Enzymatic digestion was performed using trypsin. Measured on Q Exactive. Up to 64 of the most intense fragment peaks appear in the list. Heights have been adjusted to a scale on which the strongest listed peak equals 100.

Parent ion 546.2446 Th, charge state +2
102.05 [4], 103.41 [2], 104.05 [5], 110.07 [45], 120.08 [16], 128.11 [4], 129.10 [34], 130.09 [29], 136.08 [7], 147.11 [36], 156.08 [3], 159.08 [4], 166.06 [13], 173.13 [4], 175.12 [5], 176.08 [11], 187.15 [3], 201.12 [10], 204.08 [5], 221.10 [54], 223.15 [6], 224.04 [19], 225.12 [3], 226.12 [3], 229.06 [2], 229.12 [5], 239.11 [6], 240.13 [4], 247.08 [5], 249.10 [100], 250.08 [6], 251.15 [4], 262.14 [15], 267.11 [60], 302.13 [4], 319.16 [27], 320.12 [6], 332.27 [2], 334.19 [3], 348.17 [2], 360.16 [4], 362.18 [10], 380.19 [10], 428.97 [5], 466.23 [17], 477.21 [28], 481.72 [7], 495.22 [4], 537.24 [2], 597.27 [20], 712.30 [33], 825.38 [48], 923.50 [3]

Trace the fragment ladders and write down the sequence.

Precursor neutral mass is 1090.475 Da (m/z 546.2446, charge state 2+).

y series from the C-terminal end, starting value H2O + H+ (19.018):
y1 147.11: +128.09 = K
y2 262.14: +115.03 = D
y3 319.16: +57.02 = G
y4 466.23: +147.07 = F
y5 597.27: +131.04 = M
y6 712.30: +115.03 = D
y7 825.38: +113.08 = L/I
From: last y ion; to: whole peptide (MH+); difference: 266.10 = a gap that may be E + H (this step gives no order)

In the b series, reading runs from the N-terminus and begins at a proton (1.007):
b2 267.11: +266.10 = a gap that may be E + H (this step gives no order)
b3 380.19: +113.08 = L/I
b4 495.22: +115.03 = D

These singly charged ions give only part of the sequence: [266.10 Da]LDMFGDK. L = Leu or Ile.

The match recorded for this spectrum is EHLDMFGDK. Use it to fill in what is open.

EH weighs 266.102, for the gap of 266.10.
Calculated mass 1090.475 Da; observed 1090.475 Da.

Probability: 0.99
Peaks accounted for: 102.05 (a1) | 104.05 (imm M) | 110.07 (imm H) | 120.08 (imm F) | 129.10 (y1-18) | 130.09 (y1-17) | 147.11 (y1) | 201.12 (int(LD-28)) | 223.15 (int(HL-28)) | 229.12 (int(LD)) | 239.11 (a2) | 247.08 (int(DM)) | 249.10 (b2-18) | 251.15 (int(HL)) | 262.14 (y2) | 267.11 (b2) | 302.13 (y3-17) | 319.16 (y3) | 320.12 (int(FGD)) | 362.18 (b3-18) | 380.19 (b3) | 466.23 (y4) | 477.21 (b4-18) | 481.72 (y8^2) | 495.22 (b4) | 537.24 (precursor-18^2) | 597.27 (y5) | 712.30 (y6) | 825.38 (y7)